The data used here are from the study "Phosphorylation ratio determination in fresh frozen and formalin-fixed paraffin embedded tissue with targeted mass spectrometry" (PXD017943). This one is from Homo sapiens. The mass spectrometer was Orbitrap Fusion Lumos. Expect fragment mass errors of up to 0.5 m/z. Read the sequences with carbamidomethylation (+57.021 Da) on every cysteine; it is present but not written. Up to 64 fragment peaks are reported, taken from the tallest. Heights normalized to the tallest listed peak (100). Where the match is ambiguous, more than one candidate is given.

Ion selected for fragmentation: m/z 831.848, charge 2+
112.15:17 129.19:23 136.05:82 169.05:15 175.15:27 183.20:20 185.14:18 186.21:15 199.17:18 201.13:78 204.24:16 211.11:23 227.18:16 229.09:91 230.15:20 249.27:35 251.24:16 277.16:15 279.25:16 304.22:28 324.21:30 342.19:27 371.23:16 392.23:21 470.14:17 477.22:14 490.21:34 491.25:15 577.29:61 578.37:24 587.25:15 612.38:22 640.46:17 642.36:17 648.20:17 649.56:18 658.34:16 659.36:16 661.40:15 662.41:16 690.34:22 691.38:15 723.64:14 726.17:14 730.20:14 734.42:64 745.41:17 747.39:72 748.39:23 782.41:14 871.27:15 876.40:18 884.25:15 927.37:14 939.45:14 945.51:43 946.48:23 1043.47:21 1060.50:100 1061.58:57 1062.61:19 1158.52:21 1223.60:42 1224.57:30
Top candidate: EVLYDS(ph)EGLSGEER (confidence 0.99)
Modifications: phosphorylation on S6; Elemental formula: C66H104N17O31P; Calculated mass: 1661.6822 Da; Matched intensity: 61%; Backbone bonds with an ion: 11 of 13; Protein match: Splicing factor, arginine/serine-rich 19 (SCAF1, Q9H7N4); Observed mass: 1661.681 Da
Peaks accounted for: 136.05 (Imm-Y), 175.15 (y1), 201.13 (a2), 211.11 (b2-18), 229.09 (b2), 304.22 (y2), 324.21 (b3-18), 342.19 (b3), 477.22 (a4), 490.21 (y4), 491.25 (y4+i), 577.29 (y5), 578.37 (y5+i), 612.38 (y11-98(2+)), 661.40 (y11(2+)), 690.34 (y6), 747.39 (y7), 748.39 (y7+i), 876.40 (y8), 945.51 (y9-98), 946.48 (y9-98+i), 1043.47 (y9), 1060.50 (y10-98), 1061.58 (y10-98+i), 1158.52 (y10), 1223.60 (y11-98), 1224.57 (y11-98+i)